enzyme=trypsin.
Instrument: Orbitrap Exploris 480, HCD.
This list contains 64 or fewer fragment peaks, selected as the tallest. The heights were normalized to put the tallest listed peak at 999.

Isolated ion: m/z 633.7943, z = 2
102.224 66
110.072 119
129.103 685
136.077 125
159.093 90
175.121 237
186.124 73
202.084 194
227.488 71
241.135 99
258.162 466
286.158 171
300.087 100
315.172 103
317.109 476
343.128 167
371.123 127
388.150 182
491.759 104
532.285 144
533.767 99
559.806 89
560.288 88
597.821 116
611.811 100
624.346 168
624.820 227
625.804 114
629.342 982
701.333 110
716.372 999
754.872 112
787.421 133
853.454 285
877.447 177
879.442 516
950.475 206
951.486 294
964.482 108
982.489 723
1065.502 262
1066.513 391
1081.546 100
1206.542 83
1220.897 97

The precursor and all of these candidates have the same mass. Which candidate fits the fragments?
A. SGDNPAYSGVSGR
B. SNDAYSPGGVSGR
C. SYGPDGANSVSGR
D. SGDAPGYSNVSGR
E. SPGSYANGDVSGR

Candidate B, SNDAYSPGGVSGR. How many b and y ions match? 1 for A, 11 for B, 1 for C, 2 for D and 1 for E.

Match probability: 99%
Fragment assignments: 136.077: imm(Y), 175.121: y1, 202.084: b2, 300.087: b3-17, 315.172: y7^2, 317.109: b3, 371.123: b4-17, 388.150: b4, 532.285: y6, 629.342: y7, 716.372: y8, 879.442: y9, 950.475: y10, 1065.502: y11